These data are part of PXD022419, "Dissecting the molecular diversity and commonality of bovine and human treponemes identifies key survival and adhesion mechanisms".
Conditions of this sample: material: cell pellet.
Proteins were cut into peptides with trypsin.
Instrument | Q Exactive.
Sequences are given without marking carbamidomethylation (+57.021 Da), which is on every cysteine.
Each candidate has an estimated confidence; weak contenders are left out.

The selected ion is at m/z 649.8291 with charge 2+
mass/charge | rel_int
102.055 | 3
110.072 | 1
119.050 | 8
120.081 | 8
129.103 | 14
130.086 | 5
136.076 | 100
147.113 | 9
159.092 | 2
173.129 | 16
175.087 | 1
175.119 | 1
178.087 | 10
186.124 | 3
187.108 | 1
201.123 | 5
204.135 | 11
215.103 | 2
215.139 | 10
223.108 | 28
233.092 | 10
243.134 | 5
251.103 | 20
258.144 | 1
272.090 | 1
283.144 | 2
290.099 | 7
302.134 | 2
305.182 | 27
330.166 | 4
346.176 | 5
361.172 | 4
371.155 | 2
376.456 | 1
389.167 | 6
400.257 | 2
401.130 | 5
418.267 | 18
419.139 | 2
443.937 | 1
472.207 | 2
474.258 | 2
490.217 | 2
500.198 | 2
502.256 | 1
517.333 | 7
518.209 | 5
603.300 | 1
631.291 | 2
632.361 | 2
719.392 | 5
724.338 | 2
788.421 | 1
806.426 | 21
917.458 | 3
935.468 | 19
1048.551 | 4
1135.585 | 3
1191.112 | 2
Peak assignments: immonium E = 102.055, y1-H2O = 129.103, y1-NH3 = 130.086, immonium Y = 136.076, y1 = 147.113, internal SI-CO = 173.129, y2-H2O = 186.124, y2-NH3 = 187.108, internal SI = 201.123, y2 = 204.135, internal DV = 215.103, internal LT = 215.139, a2 = 223.108, b2-H2O = 233.092, internal IE = 243.134, b2 = 251.103, internal SSD-H2O = 272.090, internal SSD = 290.099, internal SDV = 302.134, y3 = 305.182, internal SIE = 330.166, b3-H2O = 346.176, internal SSDV = 389.167, y4-H2O = 400.257, y4 = 418.267, internal ESSD = 419.139, y5 = 517.333, y6 = 632.361, y7 = 719.392, y8-H2O = 788.421, y8 = 806.426, y9-H2O = 917.458, y9 = 935.468, y10 = 1048.551, y11 = 1135.585
Ranked matches:
#1 YSIESSDVLTGK (prob. 99%)
Elemental formula: C56H91N13O22
Share of listed intensity explained: 85%
Bond coverage: 11 of 11
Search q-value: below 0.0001
Measured neutral mass: 1297.644 Da